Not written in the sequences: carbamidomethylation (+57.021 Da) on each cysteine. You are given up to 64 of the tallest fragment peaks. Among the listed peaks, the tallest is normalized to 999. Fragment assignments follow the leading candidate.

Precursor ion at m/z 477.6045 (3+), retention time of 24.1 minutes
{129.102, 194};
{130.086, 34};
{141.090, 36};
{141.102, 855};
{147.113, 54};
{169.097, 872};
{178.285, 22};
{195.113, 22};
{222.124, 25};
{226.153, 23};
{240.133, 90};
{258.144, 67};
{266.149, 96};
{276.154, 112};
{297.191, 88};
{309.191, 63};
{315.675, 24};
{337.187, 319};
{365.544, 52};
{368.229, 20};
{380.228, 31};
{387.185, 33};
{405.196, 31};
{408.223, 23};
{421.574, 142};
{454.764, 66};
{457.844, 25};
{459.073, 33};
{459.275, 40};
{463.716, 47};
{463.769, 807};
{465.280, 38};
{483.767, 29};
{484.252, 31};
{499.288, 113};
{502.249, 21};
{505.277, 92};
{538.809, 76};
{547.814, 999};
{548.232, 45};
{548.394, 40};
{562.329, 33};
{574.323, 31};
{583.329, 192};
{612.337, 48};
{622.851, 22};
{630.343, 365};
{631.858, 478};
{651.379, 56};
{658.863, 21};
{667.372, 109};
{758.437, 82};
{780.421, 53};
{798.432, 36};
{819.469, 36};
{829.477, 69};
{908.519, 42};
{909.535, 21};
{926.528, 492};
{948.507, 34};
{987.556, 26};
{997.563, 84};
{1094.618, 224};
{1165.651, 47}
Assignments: 129.102 y1-H2O; 130.086 y1-NH3; 141.102 a2; 147.113 y1; 169.097 b2; 226.153 internal KP; 240.133 internal APA; 258.144 y2-H2O; 266.149 b3; 276.154 y2; 297.191 internal PAK; 309.191 a4; 315.675 y5^2; 337.187 b4; 368.229 internal APAK; 387.185 y3-H2O; 405.196 y3; 421.574 y12^3; 454.764 y8-H2O^2; 463.769 y8^2; 465.280 internal PAPAK; 499.288 y9^2; 505.277 b6; 538.809 y10-H2O^2; 547.814 y10^2; 574.323 y11-H2O^2; 583.329 y11^2; 612.337 y5-H2O; 622.851 y12-H2O^2; 630.343 y5; 631.858 y12^2; 651.379 internal PAKPKE; 658.863 y13-NH3^2; 667.372 y13^2; 758.437 y6; 829.477 y7; 908.519 y8-H2O; 926.528 y8; 997.563 y9; 1094.618 y10; 1165.651 y11
Possible identities:
- PAPAPAPAKPKEEK, confident
PTMs: none | Formula: C65H107N17O19 | Calculated monoisotopic mass: 1429.7929 Da | Matched intensity: 91% | Bond coverage: 12 of 13 | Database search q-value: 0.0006 | Specificity: one end was not made by the enzyme

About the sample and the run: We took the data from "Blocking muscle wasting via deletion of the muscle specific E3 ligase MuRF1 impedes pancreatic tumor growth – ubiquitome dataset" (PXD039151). Species: Mus musculus. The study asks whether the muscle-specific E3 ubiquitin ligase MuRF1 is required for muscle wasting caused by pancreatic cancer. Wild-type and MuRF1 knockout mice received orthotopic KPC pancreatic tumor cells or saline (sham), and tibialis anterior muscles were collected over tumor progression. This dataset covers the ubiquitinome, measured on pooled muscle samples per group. Recorded for this sample: material: tibialis anterior muscle (pooled); extract: diGly (K-ε-GG) ubiquitin remnant peptide enrichment. Digestion of the proteins employed trypsin. Tandem mass spectra were obtained on Orbitrap Fusion Lumos by means of HCD fragmentation.